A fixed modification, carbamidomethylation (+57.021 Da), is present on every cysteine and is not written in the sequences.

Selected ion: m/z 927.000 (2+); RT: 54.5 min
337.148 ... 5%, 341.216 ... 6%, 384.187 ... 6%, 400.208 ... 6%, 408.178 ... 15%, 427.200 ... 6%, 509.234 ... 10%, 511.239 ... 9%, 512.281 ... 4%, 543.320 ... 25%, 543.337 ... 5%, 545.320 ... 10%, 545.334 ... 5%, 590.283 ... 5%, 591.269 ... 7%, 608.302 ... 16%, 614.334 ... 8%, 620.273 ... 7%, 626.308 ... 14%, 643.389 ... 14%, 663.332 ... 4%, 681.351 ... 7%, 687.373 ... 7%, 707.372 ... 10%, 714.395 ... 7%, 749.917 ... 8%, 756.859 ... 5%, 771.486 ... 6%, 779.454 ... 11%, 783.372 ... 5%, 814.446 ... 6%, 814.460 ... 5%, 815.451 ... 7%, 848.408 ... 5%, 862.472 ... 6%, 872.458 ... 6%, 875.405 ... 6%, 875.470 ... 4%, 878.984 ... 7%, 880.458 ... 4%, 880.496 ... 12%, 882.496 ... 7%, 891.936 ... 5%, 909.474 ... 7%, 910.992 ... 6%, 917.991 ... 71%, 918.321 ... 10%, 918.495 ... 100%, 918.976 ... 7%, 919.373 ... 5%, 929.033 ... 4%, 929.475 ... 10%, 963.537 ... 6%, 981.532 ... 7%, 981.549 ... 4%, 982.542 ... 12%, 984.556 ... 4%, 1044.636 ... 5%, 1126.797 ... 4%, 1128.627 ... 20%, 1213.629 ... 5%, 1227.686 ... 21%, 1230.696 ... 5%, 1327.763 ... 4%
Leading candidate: EPQATVVFTTHVPTLGR [0.99]
PTMs: none
Chemical formula: C83H133N23O25
Share of listed intensity explained: 57%
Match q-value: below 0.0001
Source protein: Laminin subunit alpha-5 (LAMA5, O15230)
Organism: Homo sapiens
Fragment ions:
ion	m/z
y5	543.320
y7	779.454
y8	880.496
y9	981.549
y10	1128.627
y11	1227.686
y11 2+	614.334
y13 2+	714.395
y14 2+	749.917
y16 2+	862.472
b6	626.308
b8	872.458
y9-H2O	963.537
b3-H2O	337.148
b4-H2O	408.178
b5-H2O	509.234
b6-H2O	608.302
b7-H2O	707.372
p-H2O 2+	917.991
p-NH3 2+	918.495

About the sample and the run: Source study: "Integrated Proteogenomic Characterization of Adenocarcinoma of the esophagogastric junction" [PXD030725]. This one is from Homo sapiens. Sample conditions: material: esophagogastric junction tissue. The enzyme used for digestion was trypsin. Acquisition was done on autoflex.